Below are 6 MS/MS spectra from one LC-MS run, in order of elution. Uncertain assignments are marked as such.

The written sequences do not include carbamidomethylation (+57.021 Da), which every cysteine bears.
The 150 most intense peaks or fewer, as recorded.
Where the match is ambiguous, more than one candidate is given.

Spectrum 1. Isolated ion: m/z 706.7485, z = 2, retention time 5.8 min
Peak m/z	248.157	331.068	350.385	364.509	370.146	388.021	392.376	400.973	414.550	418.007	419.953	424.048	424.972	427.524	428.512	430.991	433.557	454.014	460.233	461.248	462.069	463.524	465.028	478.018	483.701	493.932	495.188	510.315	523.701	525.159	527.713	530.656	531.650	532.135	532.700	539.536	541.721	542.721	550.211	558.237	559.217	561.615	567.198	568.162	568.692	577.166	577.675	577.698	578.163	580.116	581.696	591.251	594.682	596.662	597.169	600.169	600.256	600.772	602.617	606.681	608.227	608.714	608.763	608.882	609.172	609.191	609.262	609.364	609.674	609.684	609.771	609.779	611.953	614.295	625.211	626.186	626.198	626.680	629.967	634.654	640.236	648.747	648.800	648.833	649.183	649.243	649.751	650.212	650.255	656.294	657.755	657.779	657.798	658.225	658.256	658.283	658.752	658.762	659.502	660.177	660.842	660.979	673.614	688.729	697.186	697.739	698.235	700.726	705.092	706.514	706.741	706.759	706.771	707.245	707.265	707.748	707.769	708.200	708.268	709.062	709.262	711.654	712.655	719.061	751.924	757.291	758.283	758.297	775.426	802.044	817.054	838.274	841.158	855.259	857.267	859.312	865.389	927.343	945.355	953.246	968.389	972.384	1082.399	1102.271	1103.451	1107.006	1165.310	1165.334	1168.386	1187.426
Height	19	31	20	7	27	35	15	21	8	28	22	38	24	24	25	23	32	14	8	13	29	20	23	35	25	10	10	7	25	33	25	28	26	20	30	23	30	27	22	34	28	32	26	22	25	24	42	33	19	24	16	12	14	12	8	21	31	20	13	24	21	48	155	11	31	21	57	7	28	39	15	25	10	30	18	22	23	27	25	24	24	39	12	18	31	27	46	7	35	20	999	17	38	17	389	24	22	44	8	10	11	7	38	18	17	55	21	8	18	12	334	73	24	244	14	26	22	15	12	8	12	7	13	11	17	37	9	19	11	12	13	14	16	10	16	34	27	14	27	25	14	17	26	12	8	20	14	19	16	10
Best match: YSHS[Phospho]GSSS[Phospho]PDTK, 25%; else YS[Phospho]HSGSSS[Phospho]PDTK, 10%; else YSHS[Phospho]GSS[Phospho]SPDTK, 10%; else YSHS[Phospho]GS[Phospho]SSPDTK, 10%; else anything else, 45%
Fragment ions, assuming the first: 248.157 -> y2, 581.696 -> y10²⁺, 625.211 -> y11²⁺, 953.246 -> b8, 1165.334 -> b10, 927.343 -> y9-H3PO4, 532.700 -> y10-H3PO4²⁺, 370.146 -> b3-H2O, 855.259 -> b8-H3PO4, 1168.386 -> b11-H3PO4, 657.755 -> p-H3PO4²⁺, 697.739 -> p-H2O²⁺, 706.741 -> p²⁺, 698.235 -> p-H2O²⁺ M+1, 707.245 -> p²⁺ M+1, 707.748 -> p²⁺ M+2

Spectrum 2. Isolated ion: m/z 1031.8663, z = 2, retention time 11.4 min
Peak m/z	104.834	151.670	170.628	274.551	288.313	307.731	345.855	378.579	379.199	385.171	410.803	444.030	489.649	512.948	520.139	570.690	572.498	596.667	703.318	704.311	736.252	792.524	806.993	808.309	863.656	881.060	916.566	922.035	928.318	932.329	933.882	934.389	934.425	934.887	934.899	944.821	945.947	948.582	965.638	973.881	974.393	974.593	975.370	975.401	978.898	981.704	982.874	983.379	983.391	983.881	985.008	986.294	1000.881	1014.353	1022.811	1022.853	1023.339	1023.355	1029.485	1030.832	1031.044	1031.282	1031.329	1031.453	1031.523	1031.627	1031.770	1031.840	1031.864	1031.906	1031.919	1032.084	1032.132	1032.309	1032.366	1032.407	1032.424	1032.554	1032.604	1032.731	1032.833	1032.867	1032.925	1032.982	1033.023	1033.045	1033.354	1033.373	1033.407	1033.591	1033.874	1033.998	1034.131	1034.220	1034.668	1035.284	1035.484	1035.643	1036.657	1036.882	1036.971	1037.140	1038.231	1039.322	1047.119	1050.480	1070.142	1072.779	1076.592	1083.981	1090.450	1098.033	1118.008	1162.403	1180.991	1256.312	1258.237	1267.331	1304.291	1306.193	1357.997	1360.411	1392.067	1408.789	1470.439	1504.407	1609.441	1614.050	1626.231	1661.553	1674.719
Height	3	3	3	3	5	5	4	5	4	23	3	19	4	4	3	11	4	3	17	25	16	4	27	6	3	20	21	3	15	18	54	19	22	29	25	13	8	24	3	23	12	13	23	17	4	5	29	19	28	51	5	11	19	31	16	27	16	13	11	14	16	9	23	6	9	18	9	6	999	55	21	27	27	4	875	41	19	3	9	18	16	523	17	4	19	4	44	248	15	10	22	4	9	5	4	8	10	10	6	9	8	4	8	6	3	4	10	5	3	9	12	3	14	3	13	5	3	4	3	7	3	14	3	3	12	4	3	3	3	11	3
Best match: unidentified

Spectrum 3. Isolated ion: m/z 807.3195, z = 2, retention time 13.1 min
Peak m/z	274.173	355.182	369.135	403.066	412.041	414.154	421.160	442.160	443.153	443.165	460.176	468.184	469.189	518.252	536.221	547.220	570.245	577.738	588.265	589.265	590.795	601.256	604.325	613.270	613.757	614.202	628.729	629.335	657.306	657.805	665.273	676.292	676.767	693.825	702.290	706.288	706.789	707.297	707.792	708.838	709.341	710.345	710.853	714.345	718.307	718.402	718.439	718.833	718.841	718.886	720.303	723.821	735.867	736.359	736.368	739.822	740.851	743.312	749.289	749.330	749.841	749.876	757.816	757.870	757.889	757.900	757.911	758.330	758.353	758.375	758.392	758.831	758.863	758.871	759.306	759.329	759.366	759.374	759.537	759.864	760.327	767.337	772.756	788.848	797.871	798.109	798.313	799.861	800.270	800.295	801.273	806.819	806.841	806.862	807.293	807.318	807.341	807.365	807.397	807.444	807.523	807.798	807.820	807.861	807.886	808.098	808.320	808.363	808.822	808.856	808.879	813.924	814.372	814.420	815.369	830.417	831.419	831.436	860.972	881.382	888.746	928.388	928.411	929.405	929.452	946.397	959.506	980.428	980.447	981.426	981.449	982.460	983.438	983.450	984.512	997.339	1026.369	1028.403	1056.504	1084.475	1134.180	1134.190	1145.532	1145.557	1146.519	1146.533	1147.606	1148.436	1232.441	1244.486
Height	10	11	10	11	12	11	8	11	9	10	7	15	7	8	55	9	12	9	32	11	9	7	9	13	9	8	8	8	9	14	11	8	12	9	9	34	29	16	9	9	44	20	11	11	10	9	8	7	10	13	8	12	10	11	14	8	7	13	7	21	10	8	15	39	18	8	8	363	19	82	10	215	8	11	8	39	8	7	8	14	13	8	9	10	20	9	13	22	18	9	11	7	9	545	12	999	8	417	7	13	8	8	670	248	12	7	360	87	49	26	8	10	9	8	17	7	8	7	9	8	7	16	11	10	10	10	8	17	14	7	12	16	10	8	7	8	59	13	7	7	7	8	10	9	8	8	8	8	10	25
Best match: SDGEAKPEPS[Phospho]PS[Phospho]PR, 90%
Share of listed intensity explained: 31%
Source protein: DNA (cytosine-5)-methyltransferase 1 (DNMT1, P26358)
Protein's organism: Homo sapiens
Order not shown by the fragments: S1-D2, G3-A5, P7-E8, P9-S10, P11-R14
Fragment ions: 536.221 -> y4, 800.270 -> y6, 1026.369 -> y8, 577.738 -> y9²⁺, 706.288 -> y12²⁺, 460.176 -> b5, 588.265 -> b6, 814.372 -> b8, 421.160 -> y3-H2O, 702.290 -> y6-H3PO4, 928.388 -> y8-H3PO4, 1056.504 -> y9-H3PO4, 657.306 -> y12-H3PO4²⁺, 442.160 -> b5-H2O, 570.245 -> b6-H2O, 980.428 -> b10-H3PO4, 1244.486 -> b12-H3PO4, 758.330 -> p-H3PO4²⁺, 798.313 -> p-H2O²⁺, 807.318 -> p²⁺, 589.265 -> b6 M+1, 706.789 -> y12²⁺ M+1, 707.297 -> y12²⁺ M+2, 707.792 -> y12²⁺ M+3, 801.273 -> y6 M+1, 981.426 -> b10-H3PO4 M+1

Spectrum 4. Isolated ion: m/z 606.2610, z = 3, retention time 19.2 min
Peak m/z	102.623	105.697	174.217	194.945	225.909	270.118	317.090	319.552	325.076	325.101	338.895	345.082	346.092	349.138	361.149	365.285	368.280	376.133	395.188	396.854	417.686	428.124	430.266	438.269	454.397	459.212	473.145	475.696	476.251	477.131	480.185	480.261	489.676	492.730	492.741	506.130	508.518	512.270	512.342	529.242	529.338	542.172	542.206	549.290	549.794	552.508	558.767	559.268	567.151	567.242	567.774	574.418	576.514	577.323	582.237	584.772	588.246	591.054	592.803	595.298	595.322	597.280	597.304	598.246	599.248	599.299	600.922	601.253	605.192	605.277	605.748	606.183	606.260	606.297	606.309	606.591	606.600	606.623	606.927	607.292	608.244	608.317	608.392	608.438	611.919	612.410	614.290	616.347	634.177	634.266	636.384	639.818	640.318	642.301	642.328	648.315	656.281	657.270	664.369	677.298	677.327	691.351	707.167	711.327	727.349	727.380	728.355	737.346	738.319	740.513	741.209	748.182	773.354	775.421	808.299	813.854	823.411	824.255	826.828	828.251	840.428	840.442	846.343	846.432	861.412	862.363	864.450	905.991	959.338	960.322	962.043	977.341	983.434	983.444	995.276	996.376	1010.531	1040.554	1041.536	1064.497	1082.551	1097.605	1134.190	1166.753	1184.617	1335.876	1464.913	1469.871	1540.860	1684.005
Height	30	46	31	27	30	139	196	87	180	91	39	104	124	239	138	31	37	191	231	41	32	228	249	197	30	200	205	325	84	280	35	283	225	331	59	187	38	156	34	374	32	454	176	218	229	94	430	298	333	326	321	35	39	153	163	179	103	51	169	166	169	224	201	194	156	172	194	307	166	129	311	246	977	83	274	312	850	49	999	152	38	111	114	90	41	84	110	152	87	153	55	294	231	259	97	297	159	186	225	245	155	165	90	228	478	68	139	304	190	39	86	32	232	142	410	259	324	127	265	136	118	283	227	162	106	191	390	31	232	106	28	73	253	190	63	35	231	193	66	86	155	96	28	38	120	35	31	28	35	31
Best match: TY[Phospho]CQSGSLLNHNTNK, 95%
Share of listed intensity explained: 20%
Source protein: Zinc finger protein 646 (ZNF646, O15015)
Protein's organism: Homo sapiens
Order not shown by the fragments: T1-Y2, C3-Q4, S7-L8, N10-H11, N12-K15
Fragment ions: 476.251 -> y4, 727.349 -> y6, 840.428 -> y7, 1040.554 -> y9, 549.290 -> y10²⁺, 1184.617 -> y11, 592.803 -> y11²⁺, 345.082 -> b2, 977.341 -> b8, 459.212 -> y4-NH3, 595.298 -> y5-H2O, 823.411 -> y7-NH3, 512.270 -> y9-NH3²⁺, 648.315 -> y12-NH3²⁺, 959.338 -> b8-H2O, 960.322 -> b8-NH3, 826.828 -> b14-H2O²⁺, 317.090 -> a2, 606.260 -> p³⁺, 549.794 -> y10²⁺ M+1, 606.591 -> p³⁺ M+1, 728.355 -> y6 M+1

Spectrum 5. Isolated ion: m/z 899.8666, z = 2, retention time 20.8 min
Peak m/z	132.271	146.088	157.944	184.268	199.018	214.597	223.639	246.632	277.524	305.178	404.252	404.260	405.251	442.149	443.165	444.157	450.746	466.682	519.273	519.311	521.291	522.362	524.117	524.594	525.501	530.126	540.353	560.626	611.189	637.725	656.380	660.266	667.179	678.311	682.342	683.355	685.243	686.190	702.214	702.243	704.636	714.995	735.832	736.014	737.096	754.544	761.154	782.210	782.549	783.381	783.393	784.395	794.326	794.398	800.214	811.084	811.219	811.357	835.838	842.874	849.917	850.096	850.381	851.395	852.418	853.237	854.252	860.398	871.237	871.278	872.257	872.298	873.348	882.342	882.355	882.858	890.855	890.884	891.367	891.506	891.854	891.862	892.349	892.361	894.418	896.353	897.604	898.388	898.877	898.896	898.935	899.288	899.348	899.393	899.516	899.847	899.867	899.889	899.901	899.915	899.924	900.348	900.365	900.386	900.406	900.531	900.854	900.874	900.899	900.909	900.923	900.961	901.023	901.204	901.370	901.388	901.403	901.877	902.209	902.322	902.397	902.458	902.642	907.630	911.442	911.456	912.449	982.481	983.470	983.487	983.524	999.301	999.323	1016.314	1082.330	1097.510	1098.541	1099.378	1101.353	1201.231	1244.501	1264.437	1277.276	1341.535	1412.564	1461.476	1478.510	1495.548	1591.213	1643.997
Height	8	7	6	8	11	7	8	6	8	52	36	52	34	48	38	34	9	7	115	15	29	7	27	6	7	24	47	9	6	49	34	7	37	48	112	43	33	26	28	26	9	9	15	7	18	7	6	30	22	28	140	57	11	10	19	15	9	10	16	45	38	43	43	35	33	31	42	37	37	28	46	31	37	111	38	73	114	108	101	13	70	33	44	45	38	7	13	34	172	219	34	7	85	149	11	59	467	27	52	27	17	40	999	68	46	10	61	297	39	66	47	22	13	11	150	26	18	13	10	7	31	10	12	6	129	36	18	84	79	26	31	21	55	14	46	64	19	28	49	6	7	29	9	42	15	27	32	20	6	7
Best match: QGSDAY[Phospho]DAQTYDVASK, 98%
Share of listed intensity explained: 23%
Source protein: Midasin (MDN1, Q9NU22)
Protein's organism: Homo sapiens
Order not shown by the fragments: G2-Y6, A14-K16
Fragment ions: 305.178 -> y3, 404.252 -> y4, 519.273 -> y5, 682.342 -> y6, 783.393 -> y7, 911.442 -> y8, 982.481 -> y9, 1097.510 -> y10, 835.838 -> y15²⁺, 702.214 -> b6, 894.418 -> y8-NH3, 442.149 -> b5-NH3, 800.214 -> b7-NH3, 871.237 -> b8-NH3, 999.301 -> b9-NH3, 1099.378 -> b10-H2O, 890.855 -> p-H2O²⁺, 899.867 -> p²⁺, 784.395 -> y7 M+1, 912.449 -> y8 M+1, 983.487 -> y9 M+1

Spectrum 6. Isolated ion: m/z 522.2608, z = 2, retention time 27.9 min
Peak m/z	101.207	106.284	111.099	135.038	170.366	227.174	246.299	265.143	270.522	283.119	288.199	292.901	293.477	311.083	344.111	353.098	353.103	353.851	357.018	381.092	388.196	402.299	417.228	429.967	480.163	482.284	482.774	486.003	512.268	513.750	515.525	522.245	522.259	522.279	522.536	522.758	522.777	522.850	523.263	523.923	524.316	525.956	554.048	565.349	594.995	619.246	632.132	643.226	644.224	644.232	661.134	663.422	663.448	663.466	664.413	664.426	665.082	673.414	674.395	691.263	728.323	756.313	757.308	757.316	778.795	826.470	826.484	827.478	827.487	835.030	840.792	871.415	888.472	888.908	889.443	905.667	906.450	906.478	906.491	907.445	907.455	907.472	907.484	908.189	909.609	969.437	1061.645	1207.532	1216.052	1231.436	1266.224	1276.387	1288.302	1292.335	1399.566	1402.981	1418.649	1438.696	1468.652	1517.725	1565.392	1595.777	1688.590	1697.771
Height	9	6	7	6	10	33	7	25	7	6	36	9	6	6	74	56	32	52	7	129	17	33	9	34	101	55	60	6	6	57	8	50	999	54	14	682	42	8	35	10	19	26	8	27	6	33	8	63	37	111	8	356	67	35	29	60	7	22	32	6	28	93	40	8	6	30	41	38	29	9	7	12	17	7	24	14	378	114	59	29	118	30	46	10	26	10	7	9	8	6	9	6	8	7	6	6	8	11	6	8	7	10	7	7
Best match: HY[Phospho]VYIIR, 98%
Share of listed intensity explained: 60%
Source protein: SH3 and PX domain-containing protein 2B (SH3PXD2B, A1X283)
Protein's organism: Homo sapiens
Order not shown by the fragments: I6-R7
Fragment ions: 288.199 -> y2, 663.422 -> y5, 906.450 -> y6, 381.092 -> b2, 480.163 -> b3, 643.226 -> b4, 756.313 -> b5, 353.103 -> a2, 513.750 -> p-NH3²⁺, 522.259 -> p²⁺, 227.174 -> internal II, 522.758 -> p²⁺ M+1, 523.263 -> p²⁺ M+2, 644.224 -> b4 M+1, 757.316 -> b5 M+1, 907.445 -> y6 M+1

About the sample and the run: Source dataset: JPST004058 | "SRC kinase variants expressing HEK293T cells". This sample is of Homo sapiens origin. The sample: strain: HEK293T; material: cell lysate; extract: TiO2 phosphopeptide enrichment. Proteins were cut into peptides with trypsin.